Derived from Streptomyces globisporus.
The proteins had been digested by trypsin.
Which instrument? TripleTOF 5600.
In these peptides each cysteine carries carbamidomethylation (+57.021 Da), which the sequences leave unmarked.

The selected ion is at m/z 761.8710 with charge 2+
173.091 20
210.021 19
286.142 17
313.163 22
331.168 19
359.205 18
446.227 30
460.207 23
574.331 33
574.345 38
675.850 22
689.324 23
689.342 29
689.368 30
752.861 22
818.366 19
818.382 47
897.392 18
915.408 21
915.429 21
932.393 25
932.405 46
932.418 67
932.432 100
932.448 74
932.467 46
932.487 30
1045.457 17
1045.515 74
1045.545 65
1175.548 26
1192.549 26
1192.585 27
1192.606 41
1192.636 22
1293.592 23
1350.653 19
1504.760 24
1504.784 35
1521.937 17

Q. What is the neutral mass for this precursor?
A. Applying (m/z − 1.00728) × 2 yields 1521.727 Da.

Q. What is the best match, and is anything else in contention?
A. ATGTFLNEDKSPSR
Assignment confidence: almost certain, 99%
Other candidates: n/a

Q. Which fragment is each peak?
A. {"173.091": "b2", "359.205": "y3", "446.227": "y4", "460.207": "int EDKS", "574.331": "y5", "689.368": "y6", "752.861": "precursor-H2O(2+)", "915.408": "y8-NH3", "932.405": "b9-NH3", "932.448": "y8", "1045.515": "y9", "1175.548": "y10-NH3", "1192.606": "y10", "1350.653": "y12"}